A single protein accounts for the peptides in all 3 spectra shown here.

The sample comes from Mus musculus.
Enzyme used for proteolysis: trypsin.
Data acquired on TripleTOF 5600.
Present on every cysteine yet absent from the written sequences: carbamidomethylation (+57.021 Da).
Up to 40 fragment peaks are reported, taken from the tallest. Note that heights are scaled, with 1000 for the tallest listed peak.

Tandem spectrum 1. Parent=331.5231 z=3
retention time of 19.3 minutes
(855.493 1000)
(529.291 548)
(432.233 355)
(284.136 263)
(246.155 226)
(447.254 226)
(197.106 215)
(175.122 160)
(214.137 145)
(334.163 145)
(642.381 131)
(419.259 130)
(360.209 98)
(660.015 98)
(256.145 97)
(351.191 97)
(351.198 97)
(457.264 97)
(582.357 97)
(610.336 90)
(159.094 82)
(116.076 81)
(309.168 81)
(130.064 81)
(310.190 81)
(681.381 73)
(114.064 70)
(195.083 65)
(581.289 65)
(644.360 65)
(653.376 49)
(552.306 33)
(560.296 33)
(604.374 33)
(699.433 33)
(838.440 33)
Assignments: Imm-W 159.094, y1 175.122, y2 246.155, b3-NH3 334.163, b3 351.191, y3 432.233, b4-NH3 447.254, y4 529.291, y5 642.381, y7 855.493
Interpretation: HGRLPWAR
Reliability: secure

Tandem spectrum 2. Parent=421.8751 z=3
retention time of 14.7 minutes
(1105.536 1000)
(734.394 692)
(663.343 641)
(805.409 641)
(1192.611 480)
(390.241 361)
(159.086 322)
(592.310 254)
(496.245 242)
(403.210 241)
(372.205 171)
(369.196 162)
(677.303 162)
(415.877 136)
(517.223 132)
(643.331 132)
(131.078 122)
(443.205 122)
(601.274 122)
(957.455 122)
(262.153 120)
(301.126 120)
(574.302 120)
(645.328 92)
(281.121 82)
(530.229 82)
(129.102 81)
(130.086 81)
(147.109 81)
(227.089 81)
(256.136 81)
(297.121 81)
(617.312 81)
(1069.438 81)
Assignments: y1-H2O 129.102, y1-NH3 130.086, GGW internal 301.126, y3 390.241, y8(2+) 403.210, parent-H2O(3+) 415.877, y9(2+) 496.245, b6 530.229, y5-H2O 574.302, y5 592.310, b7 601.274, y6-H2O 645.328, y6 663.343, y7 734.394, y8 805.409, y11 1105.536
Interpretation: ASGGWAAASDSRK
Reliability: secure

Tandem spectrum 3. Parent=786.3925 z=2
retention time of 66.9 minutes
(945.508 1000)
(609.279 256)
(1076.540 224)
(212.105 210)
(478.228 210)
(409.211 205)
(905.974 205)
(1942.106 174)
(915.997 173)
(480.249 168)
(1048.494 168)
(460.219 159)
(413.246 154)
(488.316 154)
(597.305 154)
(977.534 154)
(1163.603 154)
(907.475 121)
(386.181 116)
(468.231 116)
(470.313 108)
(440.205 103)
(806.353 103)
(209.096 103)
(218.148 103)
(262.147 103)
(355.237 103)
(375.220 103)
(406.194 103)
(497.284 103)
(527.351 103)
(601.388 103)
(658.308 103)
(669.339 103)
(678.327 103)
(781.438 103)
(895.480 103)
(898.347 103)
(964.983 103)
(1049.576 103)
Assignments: b2 209.096, y3 375.220, b4 409.211, b5-H2O 478.228, y4 488.316, y5 601.388, b6-H2O 609.279, y8 945.508, y9 1076.540, y10 1163.603
Interpretation: [Gln->pyro-Glu]-QPLSSMCPSIILDK
Reliability: secure

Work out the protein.
Glutathione hydrolase 1 proenzyme (Ggt1, Q60928).

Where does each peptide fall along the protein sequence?
HGRLPWAR (147-154), QPLSSMCPSIILDK (447-460), ASGGWAAASDSRK (549-561).

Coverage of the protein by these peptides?
Coverage = 35/568 residues = 6%.